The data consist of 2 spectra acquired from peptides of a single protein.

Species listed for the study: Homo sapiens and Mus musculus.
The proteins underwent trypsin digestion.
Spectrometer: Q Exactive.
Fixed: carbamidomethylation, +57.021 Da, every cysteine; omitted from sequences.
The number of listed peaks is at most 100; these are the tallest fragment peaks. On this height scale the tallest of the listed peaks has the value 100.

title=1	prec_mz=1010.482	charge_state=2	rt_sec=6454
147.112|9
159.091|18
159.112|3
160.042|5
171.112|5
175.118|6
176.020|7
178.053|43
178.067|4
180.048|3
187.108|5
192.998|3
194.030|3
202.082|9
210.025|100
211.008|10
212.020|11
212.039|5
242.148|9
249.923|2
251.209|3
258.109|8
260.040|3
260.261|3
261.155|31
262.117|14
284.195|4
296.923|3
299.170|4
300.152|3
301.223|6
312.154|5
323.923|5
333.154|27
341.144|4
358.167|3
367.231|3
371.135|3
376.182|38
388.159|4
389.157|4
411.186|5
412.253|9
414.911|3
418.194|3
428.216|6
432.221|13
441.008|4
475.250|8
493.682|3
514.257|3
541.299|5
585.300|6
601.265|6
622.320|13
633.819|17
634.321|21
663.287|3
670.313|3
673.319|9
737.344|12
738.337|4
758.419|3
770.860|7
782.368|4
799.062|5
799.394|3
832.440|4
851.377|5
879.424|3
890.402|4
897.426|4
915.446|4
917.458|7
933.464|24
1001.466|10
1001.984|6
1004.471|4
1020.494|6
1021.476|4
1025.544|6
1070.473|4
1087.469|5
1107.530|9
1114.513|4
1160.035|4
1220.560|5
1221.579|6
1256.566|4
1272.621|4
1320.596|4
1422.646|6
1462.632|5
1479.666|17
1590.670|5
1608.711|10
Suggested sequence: LGLQEGSNNSSPVDFVN[Deamidated]NK, probability 95%
Peak labels: y1 (147.112), b2 (171.112), y2 (261.155), b3 (284.195), int GLQ (299.170), int PVD (312.154), y3 (376.182), b4 (412.253), int GLQE (428.216), y4 (475.250), b5 (541.299), y5 (622.320), int PVDFVN[Deamidated] (673.319), y6 (737.344), b8-NH3 (782.368), b8 (799.394), y8-H2O (915.446), y8 (933.464), parent-H2O++ (1001.466), y9 (1020.494), b11-NH3 (1070.473), y10 (1107.530), y11 (1221.579), y13 (1422.646), y14-NH3 (1462.632), y14 (1479.666), y15 (1608.711)

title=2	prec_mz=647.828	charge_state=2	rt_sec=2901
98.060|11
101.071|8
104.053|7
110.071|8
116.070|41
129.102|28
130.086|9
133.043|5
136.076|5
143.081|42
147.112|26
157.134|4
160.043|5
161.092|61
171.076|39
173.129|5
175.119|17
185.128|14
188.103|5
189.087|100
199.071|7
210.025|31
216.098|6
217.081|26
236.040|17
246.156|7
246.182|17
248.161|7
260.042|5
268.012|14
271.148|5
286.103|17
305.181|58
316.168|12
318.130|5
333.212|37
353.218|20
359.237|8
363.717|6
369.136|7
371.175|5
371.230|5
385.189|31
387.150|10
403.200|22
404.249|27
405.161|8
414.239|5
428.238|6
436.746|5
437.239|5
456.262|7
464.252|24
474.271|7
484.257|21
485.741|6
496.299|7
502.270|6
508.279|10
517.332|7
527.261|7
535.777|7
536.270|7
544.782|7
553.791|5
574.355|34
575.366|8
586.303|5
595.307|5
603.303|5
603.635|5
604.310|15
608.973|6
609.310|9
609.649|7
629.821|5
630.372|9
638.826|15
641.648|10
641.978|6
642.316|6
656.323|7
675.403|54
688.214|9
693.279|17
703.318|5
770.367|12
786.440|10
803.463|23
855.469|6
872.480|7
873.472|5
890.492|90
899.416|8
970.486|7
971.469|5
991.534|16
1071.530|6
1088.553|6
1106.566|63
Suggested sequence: STN[Deamidated]TSQTGLVGTK, probability 99%
Peak labels: Q immonium (101.071), y1-H2O (129.102), y1-NH3 (130.086), y1 (147.112), a2 (161.092), b2-H2O (171.076), int SQ-CO (188.103), b2 (189.087), int TN[Deamidated]-H2O (199.071), int SQ (216.098), int TN[Deamidated] (217.081), y2 (248.161), b3-H2O (286.103), y3 (305.181), int TN[Deamidated]T (318.130), int TGLV (371.230), b4-H2O (387.150), y4 (404.249), b4 (405.161), y9-H2O++ (436.746), y9-NH3++ (437.239), y5 (517.332), y11-H2O++ (544.782), y11++ (553.791), y6 (574.355), y12-H2O++ (595.307), y12++ (604.310), parent-H2O++ (638.826), y7 (675.403), y8-NH3 (786.440), y8 (803.463), y9-H2O (872.480), y9-NH3 (873.472), y9 (890.492), y10 (991.534), y11-H2O (1088.553), y11 (1106.566)

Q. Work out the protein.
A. Sperm-associated antigen 5 (SPAG5, Q96R06, Homo sapiens).

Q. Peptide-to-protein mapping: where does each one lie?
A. LGLQEGSNNSSPVDFVNNK (56-74), STNTSQTGLVGTK (397-409).

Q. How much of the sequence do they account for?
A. 32 of 1193 residues; coverage 3%.